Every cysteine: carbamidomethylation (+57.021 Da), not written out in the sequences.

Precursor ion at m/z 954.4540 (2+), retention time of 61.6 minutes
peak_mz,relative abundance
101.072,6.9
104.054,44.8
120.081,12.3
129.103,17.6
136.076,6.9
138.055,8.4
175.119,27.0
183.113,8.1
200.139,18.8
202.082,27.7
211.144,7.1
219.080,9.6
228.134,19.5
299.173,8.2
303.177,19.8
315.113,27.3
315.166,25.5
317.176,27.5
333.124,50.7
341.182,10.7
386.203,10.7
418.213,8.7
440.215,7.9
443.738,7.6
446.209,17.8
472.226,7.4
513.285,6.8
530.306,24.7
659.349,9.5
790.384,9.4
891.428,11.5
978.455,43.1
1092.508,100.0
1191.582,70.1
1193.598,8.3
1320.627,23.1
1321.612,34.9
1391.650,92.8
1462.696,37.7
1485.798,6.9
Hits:
  MSNLAAEVNSTMENIGAR (almost certain, 99%)
Modifications: none | Molecular formula: C76H130N24O29S2 | Precursor error: +3.0 ppm | Matched intensity: 81% | Cleavages seen: 14 of 17 | From protein: ATP-dependent protease ATPase subunit HslU (hslU, A0AA87NNZ1) | Residues: 419-436 | Observed mass: 1906.893 Da
Ions assigned: 104.054: immonium M; 175.119: y1; 200.139: internal NL-CO; 202.082: internal SN; 219.080: b2; 228.134: internal NL; 299.173: internal NLA; 303.177: y3; 315.113: b3-H2O; 315.166: internal SNL; 333.124: b3; 386.203: internal SNLA; 418.213: a4; 446.209: b4; 513.285: y5-NH3; 530.306: y5; 659.349: y6; 790.384: y7; 891.428: y8; 978.455: y9; 1092.508: y10; 1191.582: y11; 1320.627: y12; 1391.650: y13; 1462.696: y14

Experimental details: Sample conditions: material: cell pellet. The proteins had been digested by trypsin. The mass spectrometer was Q Exactive.